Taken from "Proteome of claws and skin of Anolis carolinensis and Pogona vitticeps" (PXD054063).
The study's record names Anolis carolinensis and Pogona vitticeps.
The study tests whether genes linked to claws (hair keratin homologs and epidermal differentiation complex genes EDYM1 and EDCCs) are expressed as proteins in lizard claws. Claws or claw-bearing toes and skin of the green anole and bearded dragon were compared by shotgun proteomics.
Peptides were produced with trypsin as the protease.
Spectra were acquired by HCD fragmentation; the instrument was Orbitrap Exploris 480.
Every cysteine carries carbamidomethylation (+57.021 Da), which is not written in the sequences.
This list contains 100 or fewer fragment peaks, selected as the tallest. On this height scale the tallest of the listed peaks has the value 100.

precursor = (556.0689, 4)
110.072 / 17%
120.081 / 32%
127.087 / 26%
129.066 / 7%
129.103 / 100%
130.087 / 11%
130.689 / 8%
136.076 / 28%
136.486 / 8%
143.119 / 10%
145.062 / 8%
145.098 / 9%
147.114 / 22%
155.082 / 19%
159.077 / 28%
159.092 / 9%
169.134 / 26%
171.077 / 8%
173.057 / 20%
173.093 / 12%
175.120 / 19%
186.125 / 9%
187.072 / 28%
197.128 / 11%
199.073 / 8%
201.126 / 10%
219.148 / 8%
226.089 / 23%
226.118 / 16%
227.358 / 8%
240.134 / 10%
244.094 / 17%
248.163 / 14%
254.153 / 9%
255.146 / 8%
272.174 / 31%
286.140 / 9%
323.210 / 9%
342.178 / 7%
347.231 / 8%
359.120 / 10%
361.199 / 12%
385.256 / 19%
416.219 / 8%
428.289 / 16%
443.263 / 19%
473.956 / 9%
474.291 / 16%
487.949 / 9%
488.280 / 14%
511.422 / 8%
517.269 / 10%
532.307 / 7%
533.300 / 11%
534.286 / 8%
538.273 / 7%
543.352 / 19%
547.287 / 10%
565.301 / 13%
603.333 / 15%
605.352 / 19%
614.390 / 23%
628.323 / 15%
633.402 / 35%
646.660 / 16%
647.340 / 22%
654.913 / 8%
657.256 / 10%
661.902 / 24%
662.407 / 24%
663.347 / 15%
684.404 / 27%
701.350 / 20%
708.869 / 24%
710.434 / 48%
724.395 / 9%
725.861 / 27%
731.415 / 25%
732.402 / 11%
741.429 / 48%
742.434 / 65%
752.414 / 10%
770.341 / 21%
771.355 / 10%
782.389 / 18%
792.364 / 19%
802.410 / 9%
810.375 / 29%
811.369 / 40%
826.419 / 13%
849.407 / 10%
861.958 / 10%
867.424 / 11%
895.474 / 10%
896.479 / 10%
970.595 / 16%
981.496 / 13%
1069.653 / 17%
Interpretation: DAVKASETPGPVVDLKAPVVTK (99%)
Molecular formula: C99H169N25O32
Calculated monoisotopic mass: 2220.2365 Da
Error: +4.5 ppm
Backbone bonds with an ion: 15 of 21
Neutral mass: 2220.246 Da
Stretches of unproven order: D1-A2, A5-E7, P11-V12, L15-K16, P18-V19
Interpreted peaks: [(147.114, "y1"), (248.163, "y2"), (347.231, "y3"), (543.352, "y5"), (272.174, "y5²⁺"), (614.390, "y6"), (428.289, "y8²⁺"), (970.595, "y9"), (1069.653, "y10"), (633.402, "y12²⁺"), (661.902, "y13²⁺"), (710.434, "y14²⁺"), (473.956, "y14³⁺"), (603.333, "y18³⁺"), (187.072, "b2"), (286.140, "b3"), (701.350, "b7"), (802.410, "b8"), (129.103, "y1-H2O"), (130.087, "y1-NH3"), (342.178, "b7-H2O²⁺"), (159.077, "a2"), (254.153, "int(GPV)"), (416.219, "int(KASE)"), (565.301, "int(PGPVVD)"), (662.407, "y13²⁺ 13C")]